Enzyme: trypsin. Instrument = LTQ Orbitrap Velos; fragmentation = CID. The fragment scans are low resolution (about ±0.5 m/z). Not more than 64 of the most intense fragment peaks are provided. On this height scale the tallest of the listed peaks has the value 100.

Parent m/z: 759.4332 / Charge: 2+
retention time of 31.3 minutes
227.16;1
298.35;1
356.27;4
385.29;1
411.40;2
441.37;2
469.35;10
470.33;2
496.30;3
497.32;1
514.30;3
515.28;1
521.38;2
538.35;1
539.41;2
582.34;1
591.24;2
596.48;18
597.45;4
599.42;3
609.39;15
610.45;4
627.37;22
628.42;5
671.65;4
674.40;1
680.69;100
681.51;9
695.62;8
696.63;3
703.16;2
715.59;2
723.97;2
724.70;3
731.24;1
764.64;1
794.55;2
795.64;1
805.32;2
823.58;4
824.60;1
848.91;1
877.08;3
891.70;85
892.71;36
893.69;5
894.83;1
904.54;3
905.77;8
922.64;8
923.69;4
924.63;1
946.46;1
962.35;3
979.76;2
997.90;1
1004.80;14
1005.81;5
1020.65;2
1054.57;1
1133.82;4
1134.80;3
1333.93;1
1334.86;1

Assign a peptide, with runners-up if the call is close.
ASPEELPVVGQLLR[+10.0083] - 99%

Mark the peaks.
680.69 [y12²⁺]; 891.70 [y8]; 892.71 [y8 13C]; 627.37 [b6]; 596.48 [y5]; 609.39 [b6-H2O]; 1004.80 [y9]; 922.64 [b9]; 695.62 [y6]; 628.42 [b6 13C]; 1005.81 [y9 13C]; 1133.82 [y10]; 671.65 [y12-H2O²⁺]; 923.69 [b9 13C]; 823.58 [b8]; 597.45 [y5 13C]; 599.42 [a6]; 904.54 [b9-H2O]; 696.63 [y6 13C]; 514.30 [b5]; 496.30 [b5-H2O]; 1134.80 [y10 13C]; 723.97 [y13²⁺]; 539.41 [y4]; 411.40 [y3]; 298.35 [y2]; 515.28 [b5 13C]; 497.32 [b5-H2O 13C]; 824.60 [b8 13C]

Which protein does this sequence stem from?
Testis-expressed protein 10 (Tex10, Q3URQ0), residues 851 to 864.

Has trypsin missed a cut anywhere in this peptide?
There are none.

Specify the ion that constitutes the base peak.
The peak at m/z 680.69 belongs to y12²⁺, i.e. the last 12 residues (PEELPVVGQLLR), charge 2+.

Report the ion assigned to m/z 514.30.
The peak at m/z 514.30 comes from b5, that is, the first 5 residues (ASPEE), charge 1+.